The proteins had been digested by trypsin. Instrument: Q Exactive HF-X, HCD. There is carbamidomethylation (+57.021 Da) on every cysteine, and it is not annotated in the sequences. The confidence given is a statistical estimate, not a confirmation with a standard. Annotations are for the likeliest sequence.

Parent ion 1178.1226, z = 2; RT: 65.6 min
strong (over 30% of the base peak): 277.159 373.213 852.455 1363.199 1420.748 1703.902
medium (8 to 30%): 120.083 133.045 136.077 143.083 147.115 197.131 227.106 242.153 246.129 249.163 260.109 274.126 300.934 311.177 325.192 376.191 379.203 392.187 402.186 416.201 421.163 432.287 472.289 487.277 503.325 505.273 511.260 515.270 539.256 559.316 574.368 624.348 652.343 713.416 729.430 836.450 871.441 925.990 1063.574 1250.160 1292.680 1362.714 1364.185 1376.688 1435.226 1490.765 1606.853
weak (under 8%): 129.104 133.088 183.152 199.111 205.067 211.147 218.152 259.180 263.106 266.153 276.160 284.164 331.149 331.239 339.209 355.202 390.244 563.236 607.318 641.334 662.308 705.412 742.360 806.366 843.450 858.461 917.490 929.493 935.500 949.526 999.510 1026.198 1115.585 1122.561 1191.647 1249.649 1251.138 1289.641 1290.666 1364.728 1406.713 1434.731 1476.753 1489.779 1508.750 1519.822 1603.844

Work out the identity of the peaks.
y1 (147.115), y2 (218.152), y3 (331.239), y4 (432.287), y5 (503.325), y6 (574.368), y7 (705.412), y8 (836.450), y9 (949.526), y10 (1063.574), y11 (1191.647), y12 (1292.680), y14 (1420.748), y15 (1519.822), y16 (1606.853), y17 (1703.902), y17²⁺ (852.455), y18²⁺ (925.990), b2 (277.159), b3 (390.244), b4 (505.273), b5 (652.343), b8 (935.500), b13 (1406.713), y1-H2O (129.104), y17-H2O²⁺ (843.450), b8-H2O (917.490), a2 (249.163), a5 (624.348), int(PSV-H2O) (266.153), int(MAA) (274.126), int(PSV) (284.164), int(LDF) (376.191), int(YLD) (392.187), int(YLDF) (539.256), imm(F) (120.083), imm(Y) (136.077)

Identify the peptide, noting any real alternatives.
IYLDFPSVGATQNIMMAATLAK - 0.99
Probable co-eluting peptide: AAVCLM[+15.9949]GSPEPIQFSHWLLSSSWAEGLSVPEK/3 at m/z 1177.26, with b2 (143.083), b3 (242.153), y2 (276.160), y3 (373.213), b4 (402.186), b5 (515.270), y5 (559.316), b6 (662.308), b8 (806.366), y10 (1115.585), y13 (1376.688), y14 (1489.779)